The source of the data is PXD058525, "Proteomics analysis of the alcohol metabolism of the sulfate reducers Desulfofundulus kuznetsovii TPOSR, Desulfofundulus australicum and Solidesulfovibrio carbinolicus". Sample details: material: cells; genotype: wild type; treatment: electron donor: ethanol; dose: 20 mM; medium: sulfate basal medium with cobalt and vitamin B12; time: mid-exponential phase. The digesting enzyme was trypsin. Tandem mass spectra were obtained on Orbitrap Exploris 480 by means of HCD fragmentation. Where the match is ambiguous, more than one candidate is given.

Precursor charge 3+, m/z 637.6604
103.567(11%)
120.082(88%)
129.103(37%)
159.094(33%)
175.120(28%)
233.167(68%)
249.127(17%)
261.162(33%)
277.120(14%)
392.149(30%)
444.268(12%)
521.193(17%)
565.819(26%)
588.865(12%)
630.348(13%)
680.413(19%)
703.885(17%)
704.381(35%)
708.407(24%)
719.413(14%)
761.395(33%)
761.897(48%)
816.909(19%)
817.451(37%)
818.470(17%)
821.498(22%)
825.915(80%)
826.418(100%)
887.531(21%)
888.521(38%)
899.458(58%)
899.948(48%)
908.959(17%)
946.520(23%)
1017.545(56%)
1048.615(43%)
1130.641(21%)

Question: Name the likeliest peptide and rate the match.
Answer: IFEDFELAEHYLTKR
Probability correct: 90%

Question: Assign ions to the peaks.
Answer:
mz,ion
120.082,immonium F
175.120,y1
233.167,a2
249.127,FE-CO internal
261.162,b2
277.120,FE internal
392.149,FED internal
521.193,EDFE internal
565.819,y9(2+)
630.348,y10(2+)
680.413,y5
703.885,y11(2+)
761.395,y12(2+)
761.897,y12(2+) M+1
816.909,y13-H2O(2+)
825.915,y13(2+)
826.418,y13(2+) M+1
899.458,y14(2+)
946.520,y7
1017.545,y8
1130.641,y9

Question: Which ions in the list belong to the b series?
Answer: b2.

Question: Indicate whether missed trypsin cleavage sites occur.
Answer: The sequence shows 1: after K14.

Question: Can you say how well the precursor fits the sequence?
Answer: The calculated m/z comes out at 637.6597, for an error of +1.0 ppm.

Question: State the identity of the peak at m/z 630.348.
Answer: m/z 630.348, ion y10(2+), the last 10 residues (ELAEHYLTKR), charge 2+.